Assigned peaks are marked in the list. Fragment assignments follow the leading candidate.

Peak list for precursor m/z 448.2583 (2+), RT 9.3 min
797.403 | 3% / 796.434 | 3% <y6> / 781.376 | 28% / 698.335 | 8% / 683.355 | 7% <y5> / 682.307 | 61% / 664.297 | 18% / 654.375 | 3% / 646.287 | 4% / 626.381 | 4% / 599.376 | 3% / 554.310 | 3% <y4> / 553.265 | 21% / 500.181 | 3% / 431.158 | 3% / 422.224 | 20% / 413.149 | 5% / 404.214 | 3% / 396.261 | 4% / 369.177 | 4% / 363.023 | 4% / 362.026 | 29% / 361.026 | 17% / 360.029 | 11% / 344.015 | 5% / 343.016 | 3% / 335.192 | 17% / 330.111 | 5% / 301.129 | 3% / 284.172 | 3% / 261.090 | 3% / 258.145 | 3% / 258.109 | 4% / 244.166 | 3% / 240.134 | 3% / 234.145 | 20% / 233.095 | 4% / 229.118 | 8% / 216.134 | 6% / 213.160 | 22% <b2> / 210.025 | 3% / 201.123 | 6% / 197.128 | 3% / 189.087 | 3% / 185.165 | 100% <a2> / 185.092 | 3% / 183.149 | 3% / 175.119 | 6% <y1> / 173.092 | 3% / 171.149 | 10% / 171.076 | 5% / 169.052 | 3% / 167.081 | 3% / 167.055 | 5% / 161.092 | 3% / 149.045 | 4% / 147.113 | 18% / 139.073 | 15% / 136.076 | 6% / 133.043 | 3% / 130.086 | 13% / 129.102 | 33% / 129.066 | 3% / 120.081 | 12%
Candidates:
#1 VIEELHR, probability 75%
#2 VLHDKQR, probability 15%
More than one sequence is compatible with the scan.

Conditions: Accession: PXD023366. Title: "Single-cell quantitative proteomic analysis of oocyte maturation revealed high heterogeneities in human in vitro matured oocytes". The sample derives from Homo sapiens. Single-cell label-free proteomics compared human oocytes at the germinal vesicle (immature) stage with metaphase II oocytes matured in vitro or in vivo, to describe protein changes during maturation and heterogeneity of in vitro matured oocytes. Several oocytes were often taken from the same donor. The sample: material: oocyte (single cell); time: germinal vesicle stage; treatment: none (immature). The protease here was trypsin. The peptide ions were fragmented by HCD; the mass spectrometer was Q Exactive HF.